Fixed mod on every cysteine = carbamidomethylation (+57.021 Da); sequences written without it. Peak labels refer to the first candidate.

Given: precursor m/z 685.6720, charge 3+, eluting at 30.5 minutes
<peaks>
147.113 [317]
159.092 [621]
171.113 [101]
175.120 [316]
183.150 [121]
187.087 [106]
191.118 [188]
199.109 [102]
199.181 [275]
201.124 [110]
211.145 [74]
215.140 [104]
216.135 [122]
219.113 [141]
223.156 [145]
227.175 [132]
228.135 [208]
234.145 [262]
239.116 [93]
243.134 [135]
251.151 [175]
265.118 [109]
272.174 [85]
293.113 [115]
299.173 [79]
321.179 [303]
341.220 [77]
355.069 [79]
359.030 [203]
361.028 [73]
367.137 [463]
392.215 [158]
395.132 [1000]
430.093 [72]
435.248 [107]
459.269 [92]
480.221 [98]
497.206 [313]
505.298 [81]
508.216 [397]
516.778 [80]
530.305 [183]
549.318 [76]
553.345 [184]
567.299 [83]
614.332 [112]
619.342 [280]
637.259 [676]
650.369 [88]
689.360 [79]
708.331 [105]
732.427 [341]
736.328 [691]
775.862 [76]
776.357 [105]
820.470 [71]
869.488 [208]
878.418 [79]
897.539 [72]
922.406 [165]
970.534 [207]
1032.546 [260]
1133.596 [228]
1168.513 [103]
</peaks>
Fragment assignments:
147.11 → y1
159.09 → W immonium
215.14 → internal IE-28
216.14 → y2-18
223.16 → internal HI-28
228.14 → internal LN
234.15 → y2
239.12 → internal TH
243.13 → internal IE
251.15 → internal HI
265.12 → internal YT
299.17 → internal NLA
321.18 → y3
341.22 → internal LNL
367.14 → a3
392.22 → y4
395.13 → b3
435.25 → y8^2
480.22 → a4
505.30 → y5
508.22 → b4
567.30 → y10^2
619.34 → y6
637.26 → b5
708.33 → a6
732.43 → y7
736.33 → b6
775.86 → b12^2
776.36 → b12^2 isotope
869.49 → y8
922.41 → b7
970.53 → y9
1133.60 → y10
1168.51 → b9-18
Peptide candidates: {"[+27.9949]-NDHIEVWYTHLNLASSK": "probable"}
Modified residues: formylation on the N-terminus; Chemical formula: C92H135N25O29; Calculated mass: 2053.9858 Da; Error: +4.1 ppm; Bond coverage: 14 of 16; Taxon: Nitrospira moscoviensis; Precursor neutral mass: 2053.994 Da; Stretches of unproven order: N1-H3

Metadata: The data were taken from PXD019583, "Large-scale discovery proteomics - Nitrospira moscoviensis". Origin (species): Nitrospira moscoviensis. Protein digestion was performed with trypsin. Mass spectrometer: Q Exactive.